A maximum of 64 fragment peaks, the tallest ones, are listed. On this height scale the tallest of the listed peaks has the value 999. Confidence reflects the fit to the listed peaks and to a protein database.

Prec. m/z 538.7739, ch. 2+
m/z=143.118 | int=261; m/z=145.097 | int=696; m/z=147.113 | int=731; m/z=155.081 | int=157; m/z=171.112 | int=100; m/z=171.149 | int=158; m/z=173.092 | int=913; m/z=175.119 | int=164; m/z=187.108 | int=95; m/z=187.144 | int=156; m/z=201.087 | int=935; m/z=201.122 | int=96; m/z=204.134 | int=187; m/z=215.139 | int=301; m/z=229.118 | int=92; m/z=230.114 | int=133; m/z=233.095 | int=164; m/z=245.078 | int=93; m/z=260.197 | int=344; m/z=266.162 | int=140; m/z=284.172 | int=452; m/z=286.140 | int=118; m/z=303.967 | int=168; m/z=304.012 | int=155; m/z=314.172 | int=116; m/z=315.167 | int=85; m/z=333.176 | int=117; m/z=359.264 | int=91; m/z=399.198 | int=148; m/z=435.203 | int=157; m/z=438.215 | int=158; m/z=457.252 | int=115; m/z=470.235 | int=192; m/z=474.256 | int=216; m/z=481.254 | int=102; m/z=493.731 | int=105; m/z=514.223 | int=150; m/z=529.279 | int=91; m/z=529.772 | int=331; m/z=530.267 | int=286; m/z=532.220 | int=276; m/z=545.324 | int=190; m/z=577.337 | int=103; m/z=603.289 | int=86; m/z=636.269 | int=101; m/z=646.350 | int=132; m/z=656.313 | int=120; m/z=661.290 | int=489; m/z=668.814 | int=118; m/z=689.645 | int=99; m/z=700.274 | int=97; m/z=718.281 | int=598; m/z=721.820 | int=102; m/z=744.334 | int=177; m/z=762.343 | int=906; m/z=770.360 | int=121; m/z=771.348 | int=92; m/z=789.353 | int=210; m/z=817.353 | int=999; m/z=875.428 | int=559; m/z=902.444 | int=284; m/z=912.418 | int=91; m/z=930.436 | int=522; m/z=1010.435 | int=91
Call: EMRDGEVIK
Posterior probability: 0.98
Competing matches: n/a
Modifications: none
Formula: C44H77N13O16S
Monoisotopic mass: 1075.5332 Da
Share of listed intensity explained: 35%
Cleavages seen: 5 of 8
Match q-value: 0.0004
Residues whose order the peaks leave open: M2-D4, G5-E6
Assignments: 147.113 -> y1 | 233.095 -> a2 | 260.197 -> y2 | 286.140 -> internal-GEV | 359.264 -> y3 | 474.256 -> y8^2+ | 529.772 -> p-H2O^2+ | 530.267 -> p-NH3^2+ | 532.220 -> b4 | 545.324 -> y5 | 700.274 -> b6-H2O | 718.281 -> b6 | 789.353 -> a7 | 817.353 -> b7 | 902.444 -> a8 | 912.418 -> b8-H2O | 930.436 -> b8

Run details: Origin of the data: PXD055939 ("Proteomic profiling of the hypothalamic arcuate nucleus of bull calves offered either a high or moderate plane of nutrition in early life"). Sampled organism(s): Bos taurus. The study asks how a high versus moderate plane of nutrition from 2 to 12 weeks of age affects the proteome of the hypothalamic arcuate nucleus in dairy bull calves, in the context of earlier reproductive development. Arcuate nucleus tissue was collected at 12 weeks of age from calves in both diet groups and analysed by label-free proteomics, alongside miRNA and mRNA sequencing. Protease used: trypsin. MS2 spectra: HCD, acquired on Q Exactive HF.